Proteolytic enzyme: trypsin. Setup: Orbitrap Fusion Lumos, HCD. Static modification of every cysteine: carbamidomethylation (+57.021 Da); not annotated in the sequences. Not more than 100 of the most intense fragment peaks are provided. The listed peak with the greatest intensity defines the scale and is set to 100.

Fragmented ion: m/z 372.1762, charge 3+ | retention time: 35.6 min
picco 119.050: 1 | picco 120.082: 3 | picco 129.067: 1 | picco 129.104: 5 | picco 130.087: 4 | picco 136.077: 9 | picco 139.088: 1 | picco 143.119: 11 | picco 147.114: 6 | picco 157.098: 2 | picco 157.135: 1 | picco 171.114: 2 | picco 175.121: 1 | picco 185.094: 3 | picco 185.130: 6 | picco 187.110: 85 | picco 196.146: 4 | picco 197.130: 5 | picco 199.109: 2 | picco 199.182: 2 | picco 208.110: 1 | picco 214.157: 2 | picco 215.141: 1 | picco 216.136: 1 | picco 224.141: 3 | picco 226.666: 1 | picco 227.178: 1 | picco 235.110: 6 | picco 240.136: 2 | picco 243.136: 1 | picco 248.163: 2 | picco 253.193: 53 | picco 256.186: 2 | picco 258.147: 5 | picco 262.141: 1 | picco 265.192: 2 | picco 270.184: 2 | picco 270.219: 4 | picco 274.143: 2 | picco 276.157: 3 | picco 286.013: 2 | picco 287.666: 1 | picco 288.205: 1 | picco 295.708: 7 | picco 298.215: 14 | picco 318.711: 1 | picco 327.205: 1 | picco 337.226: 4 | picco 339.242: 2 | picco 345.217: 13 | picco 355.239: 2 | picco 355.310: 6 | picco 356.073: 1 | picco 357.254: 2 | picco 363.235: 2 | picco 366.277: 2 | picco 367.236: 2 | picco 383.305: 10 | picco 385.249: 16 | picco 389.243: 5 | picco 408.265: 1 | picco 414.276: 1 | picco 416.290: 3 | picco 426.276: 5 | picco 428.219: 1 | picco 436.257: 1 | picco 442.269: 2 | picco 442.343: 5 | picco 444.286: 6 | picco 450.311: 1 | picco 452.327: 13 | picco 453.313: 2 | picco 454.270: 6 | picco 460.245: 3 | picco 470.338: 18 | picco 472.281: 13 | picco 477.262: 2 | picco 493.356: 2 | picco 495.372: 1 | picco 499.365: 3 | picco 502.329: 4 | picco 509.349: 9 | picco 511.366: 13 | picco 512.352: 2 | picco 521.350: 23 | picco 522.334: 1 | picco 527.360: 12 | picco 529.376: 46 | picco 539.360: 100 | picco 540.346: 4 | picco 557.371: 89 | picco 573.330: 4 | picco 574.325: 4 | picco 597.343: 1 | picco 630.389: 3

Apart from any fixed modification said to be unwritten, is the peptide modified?
Modifications to report: none.

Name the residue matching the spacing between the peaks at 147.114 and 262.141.
The residue matching the gap of 115.027 is aspartate (D), residue mass 115.027.

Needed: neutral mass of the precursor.
Result 1113.507 Da; calc: (m/z − 1.00728) × 3.

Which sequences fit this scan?
  YDFDPSKDK	90%

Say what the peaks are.
y1 at 147.114; y2 at 262.141; y5 at 574.325; y5 2+ at 287.666; y1-H2O at 129.104; y1-NH3 at 130.087; y3-NH3 2+ at 187.110; y4-NH3 at 460.245; Imm-F at 120.082; Imm-Y at 136.077

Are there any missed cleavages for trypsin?
The peptide has 1, after K7.

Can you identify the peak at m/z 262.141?
The peak at m/z 262.141 comes from y2, that is, the last 2 residues (DK), charge 1+.